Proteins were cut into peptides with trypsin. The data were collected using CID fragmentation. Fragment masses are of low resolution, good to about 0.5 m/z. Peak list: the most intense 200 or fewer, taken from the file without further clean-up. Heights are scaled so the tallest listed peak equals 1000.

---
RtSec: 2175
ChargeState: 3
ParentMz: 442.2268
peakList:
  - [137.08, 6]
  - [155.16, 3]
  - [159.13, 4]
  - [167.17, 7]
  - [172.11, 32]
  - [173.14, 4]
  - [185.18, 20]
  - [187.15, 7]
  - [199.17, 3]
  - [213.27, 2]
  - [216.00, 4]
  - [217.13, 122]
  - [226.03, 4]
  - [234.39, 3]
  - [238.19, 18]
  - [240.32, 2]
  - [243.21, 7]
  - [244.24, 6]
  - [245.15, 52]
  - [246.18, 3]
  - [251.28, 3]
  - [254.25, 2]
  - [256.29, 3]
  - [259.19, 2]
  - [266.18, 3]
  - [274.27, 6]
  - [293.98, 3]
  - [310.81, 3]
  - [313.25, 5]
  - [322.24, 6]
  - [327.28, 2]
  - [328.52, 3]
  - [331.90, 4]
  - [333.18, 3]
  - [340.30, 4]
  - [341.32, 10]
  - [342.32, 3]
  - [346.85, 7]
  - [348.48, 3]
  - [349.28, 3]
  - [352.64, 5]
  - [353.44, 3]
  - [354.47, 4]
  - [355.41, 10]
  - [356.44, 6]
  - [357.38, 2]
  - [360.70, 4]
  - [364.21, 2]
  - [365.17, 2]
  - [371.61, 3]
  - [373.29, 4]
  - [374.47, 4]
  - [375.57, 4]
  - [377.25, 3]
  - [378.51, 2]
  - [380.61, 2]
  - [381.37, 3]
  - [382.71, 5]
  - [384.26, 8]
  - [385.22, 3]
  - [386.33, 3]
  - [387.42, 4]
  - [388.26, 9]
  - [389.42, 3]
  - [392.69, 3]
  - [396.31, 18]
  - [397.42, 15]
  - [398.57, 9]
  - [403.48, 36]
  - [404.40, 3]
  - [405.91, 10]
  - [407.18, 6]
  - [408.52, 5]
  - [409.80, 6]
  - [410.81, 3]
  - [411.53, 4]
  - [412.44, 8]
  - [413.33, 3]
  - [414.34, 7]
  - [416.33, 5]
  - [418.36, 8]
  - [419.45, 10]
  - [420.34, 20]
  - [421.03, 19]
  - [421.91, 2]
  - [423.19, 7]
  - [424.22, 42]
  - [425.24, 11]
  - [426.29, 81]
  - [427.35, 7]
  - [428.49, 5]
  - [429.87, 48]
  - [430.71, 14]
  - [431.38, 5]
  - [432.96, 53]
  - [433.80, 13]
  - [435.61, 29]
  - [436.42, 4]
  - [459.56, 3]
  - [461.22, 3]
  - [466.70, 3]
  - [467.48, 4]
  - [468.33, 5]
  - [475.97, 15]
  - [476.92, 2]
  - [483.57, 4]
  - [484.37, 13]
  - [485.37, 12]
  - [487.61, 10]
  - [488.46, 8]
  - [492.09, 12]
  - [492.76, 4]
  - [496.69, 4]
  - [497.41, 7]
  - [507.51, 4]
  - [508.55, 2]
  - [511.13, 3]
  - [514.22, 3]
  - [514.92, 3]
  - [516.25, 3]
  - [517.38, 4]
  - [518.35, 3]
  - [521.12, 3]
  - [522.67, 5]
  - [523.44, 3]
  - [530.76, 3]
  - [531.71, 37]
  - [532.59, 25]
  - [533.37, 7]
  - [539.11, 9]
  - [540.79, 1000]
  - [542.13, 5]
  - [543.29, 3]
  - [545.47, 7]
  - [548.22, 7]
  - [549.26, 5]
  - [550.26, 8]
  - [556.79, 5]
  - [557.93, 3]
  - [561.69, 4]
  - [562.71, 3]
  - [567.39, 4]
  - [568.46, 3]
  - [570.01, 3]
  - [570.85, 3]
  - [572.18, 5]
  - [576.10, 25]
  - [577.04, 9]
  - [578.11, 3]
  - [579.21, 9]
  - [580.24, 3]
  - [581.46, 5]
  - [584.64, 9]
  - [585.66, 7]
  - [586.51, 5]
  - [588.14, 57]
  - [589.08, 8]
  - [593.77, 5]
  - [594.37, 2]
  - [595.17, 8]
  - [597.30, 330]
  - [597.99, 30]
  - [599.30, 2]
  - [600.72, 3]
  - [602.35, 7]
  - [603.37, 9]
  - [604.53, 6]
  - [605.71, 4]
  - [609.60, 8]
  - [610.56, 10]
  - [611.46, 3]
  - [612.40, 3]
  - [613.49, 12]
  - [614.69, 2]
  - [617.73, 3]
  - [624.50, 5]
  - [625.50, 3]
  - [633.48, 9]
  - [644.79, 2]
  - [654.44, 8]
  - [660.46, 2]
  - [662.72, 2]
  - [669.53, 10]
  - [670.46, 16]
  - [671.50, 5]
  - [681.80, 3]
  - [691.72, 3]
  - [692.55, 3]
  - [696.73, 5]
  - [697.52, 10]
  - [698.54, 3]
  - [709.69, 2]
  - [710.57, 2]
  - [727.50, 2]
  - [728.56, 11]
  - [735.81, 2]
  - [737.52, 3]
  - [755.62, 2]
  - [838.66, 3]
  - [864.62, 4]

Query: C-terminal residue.
Lysine (K)

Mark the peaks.
432.96	y7++
540.79	y9++
245.15	b2
531.71	y9-H2O++
217.13	a2
597.30	b5 or y10++

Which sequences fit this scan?
#1 MISEK[Label:13C(6)15N(2)]DESIEK[Label:13C(6)15N(2)] | firm

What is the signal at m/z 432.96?
The peak at m/z 432.96 comes from y7++, that is, the last 7 residues (KDESIEK), charge 2+.